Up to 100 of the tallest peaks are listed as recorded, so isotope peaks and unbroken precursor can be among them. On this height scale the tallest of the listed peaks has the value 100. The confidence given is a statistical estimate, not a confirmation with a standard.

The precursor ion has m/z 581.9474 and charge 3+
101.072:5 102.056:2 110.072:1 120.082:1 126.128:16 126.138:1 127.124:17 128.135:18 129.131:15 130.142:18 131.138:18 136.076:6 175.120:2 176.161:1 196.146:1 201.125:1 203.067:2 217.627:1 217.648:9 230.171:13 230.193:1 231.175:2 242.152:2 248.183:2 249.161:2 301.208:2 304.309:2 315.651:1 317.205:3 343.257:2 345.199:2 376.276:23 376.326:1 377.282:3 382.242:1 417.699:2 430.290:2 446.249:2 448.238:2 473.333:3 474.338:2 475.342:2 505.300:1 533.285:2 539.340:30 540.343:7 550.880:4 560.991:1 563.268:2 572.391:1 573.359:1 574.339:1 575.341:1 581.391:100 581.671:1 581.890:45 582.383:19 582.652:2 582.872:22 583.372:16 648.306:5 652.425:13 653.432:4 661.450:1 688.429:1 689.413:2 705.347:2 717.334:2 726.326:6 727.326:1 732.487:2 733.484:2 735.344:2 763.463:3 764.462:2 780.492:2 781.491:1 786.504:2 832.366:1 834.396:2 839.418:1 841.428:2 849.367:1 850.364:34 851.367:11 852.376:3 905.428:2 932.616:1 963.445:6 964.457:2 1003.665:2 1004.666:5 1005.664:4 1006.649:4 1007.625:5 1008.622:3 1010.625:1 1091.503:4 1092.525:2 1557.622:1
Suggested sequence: (tmt)-M(ox)VDNEAIYDIC(cam)R, probability 90%
Molecular formula: C70[13C]4H119N18[15N]O25S2
Calculated mass: 1742.8170 Da
Precursor error: +1.9 ppm
Intensity explained: 24%
Order not shown by the fragments: M1-N4, I10-C11
Assigned peaks: 102.056 -> imm(E), 126.128 -> reporter ion, 127.124 -> reporter ion, 128.135 -> reporter ion, 129.131 -> reporter ion, 130.142 -> reporter ion, 131.138 -> reporter ion, 136.076 -> imm(Y), 175.120 -> y_1, 230.171 -> tag ion, 231.175 -> tag ion M+1, 448.238 -> y_3, 563.268 -> y_4, 705.347 -> b_4, 726.326 -> y_5, 727.326 -> y_5 M+1, 834.396 -> b_5, 839.418 -> y_6, 841.428 -> b_6-64, 905.428 -> b_6

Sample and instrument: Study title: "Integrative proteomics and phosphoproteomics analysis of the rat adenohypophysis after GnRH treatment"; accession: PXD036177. Organism of origin: Rattus norvegicus. Conditions of this sample: material: adenohypophysis; multiplexed conditions: negative control and GnRH (gonadorelin) treated. The protease here was trypsin. MS instrument: Q Exactive HF | fragmentation: HCD.